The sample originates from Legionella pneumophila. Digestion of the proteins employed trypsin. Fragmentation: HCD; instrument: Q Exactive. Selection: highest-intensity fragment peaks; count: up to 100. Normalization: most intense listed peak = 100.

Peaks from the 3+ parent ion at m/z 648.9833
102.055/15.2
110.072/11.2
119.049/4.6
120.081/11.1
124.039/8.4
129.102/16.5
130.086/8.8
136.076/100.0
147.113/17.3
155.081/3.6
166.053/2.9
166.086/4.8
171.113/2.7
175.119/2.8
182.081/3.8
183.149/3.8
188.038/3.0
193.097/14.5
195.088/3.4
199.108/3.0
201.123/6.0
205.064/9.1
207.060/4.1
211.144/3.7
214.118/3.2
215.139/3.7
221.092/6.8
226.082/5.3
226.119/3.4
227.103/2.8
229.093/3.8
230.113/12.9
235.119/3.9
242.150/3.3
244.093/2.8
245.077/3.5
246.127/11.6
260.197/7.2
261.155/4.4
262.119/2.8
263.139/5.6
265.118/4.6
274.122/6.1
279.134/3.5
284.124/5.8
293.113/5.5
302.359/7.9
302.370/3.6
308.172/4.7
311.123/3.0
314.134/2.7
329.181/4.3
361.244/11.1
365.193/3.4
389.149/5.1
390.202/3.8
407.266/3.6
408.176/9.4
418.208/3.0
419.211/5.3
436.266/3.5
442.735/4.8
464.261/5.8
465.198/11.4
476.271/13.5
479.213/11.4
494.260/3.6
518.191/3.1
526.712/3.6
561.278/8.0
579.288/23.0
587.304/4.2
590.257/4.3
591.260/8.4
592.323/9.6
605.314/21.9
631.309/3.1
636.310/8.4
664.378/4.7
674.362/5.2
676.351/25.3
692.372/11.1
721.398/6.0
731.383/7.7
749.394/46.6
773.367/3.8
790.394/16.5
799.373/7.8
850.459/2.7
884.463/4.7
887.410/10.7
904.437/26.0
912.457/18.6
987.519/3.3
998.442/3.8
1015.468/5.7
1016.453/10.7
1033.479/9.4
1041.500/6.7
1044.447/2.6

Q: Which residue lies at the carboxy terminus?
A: That is lysine (K).

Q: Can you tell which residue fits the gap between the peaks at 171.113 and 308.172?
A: Spacing 137.059 -> histidine (H), residue mass 137.059.

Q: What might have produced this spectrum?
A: IGHGVDIGYENNAEDTLK [99%]

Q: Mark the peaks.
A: 102.055 [immonium E] | 110.072 [immonium H] | 129.102 [y1-H2O+] | 130.086 [y1-NH3+] | 136.076 [immonium Y] | 147.113 [y1+] | 171.113 [b2+] | 193.097 [internal GY-CO] | 195.088 [internal GH] | 215.139 [internal TL] | 221.092 [internal GY] | 226.082 [internal EN-H2O] | 229.093 [internal NN] | 244.093 [internal EN] | 245.077 [internal ED] | 260.197 [y2+] | 265.118 [internal YE-CO] | 293.113 [internal YE] | 308.172 [b3+] | 361.244 [y3+] | 365.193 [b4+] | 436.266 [a5+] | 464.261 [b5+] | 476.271 [y4+] | 561.278 [b6-H2O+] | 579.288 [b6+] | 587.304 [y5-H2O+] | 590.257 [y10-NH3++] | 605.314 [y5+] | 664.378 [a7+] | 674.362 [b7-H2O+] | 676.351 [y6+] | 692.372 [b7+] | 721.398 [a8+] | 731.383 [b8-H2O+] | 749.394 [b8+] | 773.367 [y7-NH3+] | 790.394 [y7+] | 884.463 [a9+] | 887.410 [y8-NH3+] | 904.437 [y8+] | 912.457 [b9+] | 1015.468 [y9-H2O+] | 1016.453 [y9-NH3+] | 1033.479 [y9+] | 1041.500 [b10+]